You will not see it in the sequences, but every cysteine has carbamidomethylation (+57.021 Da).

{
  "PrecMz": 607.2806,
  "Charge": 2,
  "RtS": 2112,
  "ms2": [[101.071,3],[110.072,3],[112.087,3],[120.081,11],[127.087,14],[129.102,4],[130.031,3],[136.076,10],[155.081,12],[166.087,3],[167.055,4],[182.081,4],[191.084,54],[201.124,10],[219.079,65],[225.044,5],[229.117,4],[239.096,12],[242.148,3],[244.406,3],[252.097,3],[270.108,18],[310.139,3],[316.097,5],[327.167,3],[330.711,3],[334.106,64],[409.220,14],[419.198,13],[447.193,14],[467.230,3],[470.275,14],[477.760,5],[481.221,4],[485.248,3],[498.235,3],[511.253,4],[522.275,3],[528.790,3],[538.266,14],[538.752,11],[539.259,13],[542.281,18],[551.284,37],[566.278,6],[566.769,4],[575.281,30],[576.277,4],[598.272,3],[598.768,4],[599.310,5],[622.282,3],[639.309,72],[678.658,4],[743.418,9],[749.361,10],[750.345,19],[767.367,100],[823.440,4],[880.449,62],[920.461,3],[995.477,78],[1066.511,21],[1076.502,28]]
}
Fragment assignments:
mz,ion
182.081,y1 +Y
409.220,y3 +RA
538.266,y4 +E
639.309,y5 +T
767.367,y6 +Q
880.449,y7 +I
995.477,y8 +D
1066.511,y9 +A
219.079,b2 +M(ox)A
334.106,b3 +D
447.193,b4 +I
481.221,b8(2+)
622.282,y5-NH3
749.361,y6-H2O
750.345,y6-NH3
155.081,b2-CH4SO
270.108,b3-CH4SO
316.097,b3-H2O
511.253,b5-CH4SO
191.084,a2
419.198,a4
575.281,precursor-CH4SO(2+)
598.272,precursor-H2O(2+)
598.768,precursor-NH3(2+)
201.124,int. DI-CO
229.117,int. DI
242.148,int. IQ
101.071,Imm-Q
112.087,Imm-R-NH3
136.076,Imm-Y
Peptide: M(ox)ADIQTERAY
How sure: confident
PTMs: oxidation on M1; Chemical formula: C50H80N14O19S; Theoretical neutral mass: 1212.5445 Da; Backbone bonds with an ion: 9 of 9; From protein: Small ribosomal subunit protein uS17 (RPS11, P62280); Protein positions: 1-10; Organism: Homo sapiens; Neutral mass: 1212.547 Da

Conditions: The sample was taken from Homo sapiens. Sample conditions: strain: HCC1143; material: cells; extract: HLA class I bound peptides (immunoprecipitation); method: Q Exactive. Fragmentation used: HCD.